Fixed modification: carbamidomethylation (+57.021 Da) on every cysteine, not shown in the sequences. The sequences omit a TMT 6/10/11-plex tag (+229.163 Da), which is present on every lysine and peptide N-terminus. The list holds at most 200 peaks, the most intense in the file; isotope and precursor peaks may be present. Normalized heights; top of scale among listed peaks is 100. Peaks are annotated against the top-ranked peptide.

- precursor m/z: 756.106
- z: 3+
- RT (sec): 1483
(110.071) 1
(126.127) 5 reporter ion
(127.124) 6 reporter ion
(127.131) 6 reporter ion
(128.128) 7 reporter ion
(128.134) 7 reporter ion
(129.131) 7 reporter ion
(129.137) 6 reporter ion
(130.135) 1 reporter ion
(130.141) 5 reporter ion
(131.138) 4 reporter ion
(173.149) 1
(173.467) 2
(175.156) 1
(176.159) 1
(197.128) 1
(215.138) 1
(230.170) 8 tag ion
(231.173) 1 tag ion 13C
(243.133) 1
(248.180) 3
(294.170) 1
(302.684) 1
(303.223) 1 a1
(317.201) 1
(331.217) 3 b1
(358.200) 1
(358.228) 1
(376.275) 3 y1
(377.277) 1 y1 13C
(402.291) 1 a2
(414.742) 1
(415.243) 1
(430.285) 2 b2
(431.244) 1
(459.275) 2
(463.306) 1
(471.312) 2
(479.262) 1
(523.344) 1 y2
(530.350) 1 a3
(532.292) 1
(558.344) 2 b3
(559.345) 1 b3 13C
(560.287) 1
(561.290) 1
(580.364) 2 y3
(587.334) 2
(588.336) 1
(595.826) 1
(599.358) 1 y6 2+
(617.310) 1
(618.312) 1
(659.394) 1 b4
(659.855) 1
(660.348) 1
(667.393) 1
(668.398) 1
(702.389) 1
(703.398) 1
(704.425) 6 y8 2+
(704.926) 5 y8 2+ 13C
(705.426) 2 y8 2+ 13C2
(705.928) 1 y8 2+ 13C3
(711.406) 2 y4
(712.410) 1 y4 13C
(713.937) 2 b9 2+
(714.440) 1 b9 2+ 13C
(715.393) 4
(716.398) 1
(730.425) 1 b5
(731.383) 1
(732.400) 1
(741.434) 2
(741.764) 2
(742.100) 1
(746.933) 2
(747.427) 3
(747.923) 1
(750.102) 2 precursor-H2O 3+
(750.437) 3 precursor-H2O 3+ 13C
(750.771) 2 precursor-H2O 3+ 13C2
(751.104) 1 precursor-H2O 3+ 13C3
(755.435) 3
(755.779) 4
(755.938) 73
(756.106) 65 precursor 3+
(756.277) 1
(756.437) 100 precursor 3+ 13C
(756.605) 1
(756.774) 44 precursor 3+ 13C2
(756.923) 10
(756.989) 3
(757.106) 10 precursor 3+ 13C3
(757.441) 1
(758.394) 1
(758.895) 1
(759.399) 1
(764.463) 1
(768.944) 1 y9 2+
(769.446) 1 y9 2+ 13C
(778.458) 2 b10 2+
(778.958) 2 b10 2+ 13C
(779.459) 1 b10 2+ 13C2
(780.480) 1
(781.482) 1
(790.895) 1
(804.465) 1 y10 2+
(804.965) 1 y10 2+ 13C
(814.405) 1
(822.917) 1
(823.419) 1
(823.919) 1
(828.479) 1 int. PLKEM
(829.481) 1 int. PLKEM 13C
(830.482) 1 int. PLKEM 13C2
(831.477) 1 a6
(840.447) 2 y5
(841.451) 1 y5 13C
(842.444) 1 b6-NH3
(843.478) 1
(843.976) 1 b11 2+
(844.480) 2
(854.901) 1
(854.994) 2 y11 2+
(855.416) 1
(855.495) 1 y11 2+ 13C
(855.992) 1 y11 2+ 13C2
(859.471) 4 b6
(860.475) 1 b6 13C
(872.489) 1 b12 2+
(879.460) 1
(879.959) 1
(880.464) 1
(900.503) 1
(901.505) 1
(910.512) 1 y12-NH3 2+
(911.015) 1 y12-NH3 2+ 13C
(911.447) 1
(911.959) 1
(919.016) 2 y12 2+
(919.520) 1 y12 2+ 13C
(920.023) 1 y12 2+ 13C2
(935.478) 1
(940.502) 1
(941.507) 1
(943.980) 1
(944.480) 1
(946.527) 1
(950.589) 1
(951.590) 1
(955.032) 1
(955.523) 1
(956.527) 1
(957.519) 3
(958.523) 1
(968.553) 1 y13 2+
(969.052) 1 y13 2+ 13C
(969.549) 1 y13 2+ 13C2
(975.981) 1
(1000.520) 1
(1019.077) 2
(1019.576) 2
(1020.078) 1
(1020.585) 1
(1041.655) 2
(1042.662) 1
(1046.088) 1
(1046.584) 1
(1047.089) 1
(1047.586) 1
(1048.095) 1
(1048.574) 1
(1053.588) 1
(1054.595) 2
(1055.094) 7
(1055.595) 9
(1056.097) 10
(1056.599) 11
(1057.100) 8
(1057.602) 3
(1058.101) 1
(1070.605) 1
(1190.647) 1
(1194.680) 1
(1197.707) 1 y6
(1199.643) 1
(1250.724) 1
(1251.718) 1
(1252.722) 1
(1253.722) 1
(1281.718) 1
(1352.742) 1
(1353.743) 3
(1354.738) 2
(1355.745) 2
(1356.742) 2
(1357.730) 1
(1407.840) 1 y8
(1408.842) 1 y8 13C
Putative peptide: TVQTAEPLKEMGFK
Posterior probability: 99%
Other possibilities: none in contention
Share of listed intensity explained: 58%; Bond coverage: 12 of 13; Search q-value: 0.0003; From protein: 6-phosphofructo-2-kinase/fructose-2, 6-bisphosphatase-like protein (CTHT_0028610, G0S7S1)
Likely co-fragmented peptide: SNEGILGFSK [z=2] - b2 431.244, y2 463.306, b3 560.287, b4 617.310, y4 667.393, y5 780.480, b6 843.478, b7 900.503, y7 950.589

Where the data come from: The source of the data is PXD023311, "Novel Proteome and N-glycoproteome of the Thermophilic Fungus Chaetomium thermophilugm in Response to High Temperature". The origin of the sample is Thermochaetoides thermophila. enzyme=trypsin. Spectra from Q Exactive Plus, fragmentation method HCD.